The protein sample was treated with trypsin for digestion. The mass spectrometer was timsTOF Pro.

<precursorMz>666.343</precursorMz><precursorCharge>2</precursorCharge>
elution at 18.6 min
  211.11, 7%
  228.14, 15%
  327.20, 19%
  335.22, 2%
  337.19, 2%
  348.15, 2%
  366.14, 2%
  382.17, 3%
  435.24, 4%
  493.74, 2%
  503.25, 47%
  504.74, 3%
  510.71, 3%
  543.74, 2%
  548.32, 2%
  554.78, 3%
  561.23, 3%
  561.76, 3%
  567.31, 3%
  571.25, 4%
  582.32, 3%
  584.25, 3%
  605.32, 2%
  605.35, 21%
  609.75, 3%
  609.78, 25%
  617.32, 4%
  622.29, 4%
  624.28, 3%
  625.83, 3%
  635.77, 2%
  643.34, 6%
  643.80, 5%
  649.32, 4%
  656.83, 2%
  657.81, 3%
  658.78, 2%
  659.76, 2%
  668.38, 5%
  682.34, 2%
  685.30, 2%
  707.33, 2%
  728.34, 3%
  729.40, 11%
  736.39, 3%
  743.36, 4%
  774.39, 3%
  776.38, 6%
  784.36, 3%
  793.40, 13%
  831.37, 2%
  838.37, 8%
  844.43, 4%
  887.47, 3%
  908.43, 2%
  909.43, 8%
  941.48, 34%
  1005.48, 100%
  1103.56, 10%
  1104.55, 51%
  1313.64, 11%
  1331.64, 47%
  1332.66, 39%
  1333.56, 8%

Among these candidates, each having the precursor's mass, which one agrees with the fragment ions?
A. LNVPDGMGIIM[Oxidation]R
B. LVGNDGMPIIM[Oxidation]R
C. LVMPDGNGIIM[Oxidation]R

Answer: A
Matches among the b and y ions: 12 for A, 3 for B and 4 for C.

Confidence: 99%
Identified fragments:
ion	m/z
b_2-17	211.11
b_2	228.14
b_3	327.20
y_3	435.24
y_9^2	503.25
y_4	548.32
y_5	605.35
y_7-64	729.40
y_6	736.39
y_7-17	776.38
b_8	784.36
y_7	793.40
y_8-64	844.43
y_8	908.43
y_9-64	941.48
y_9	1005.48
y_10	1104.55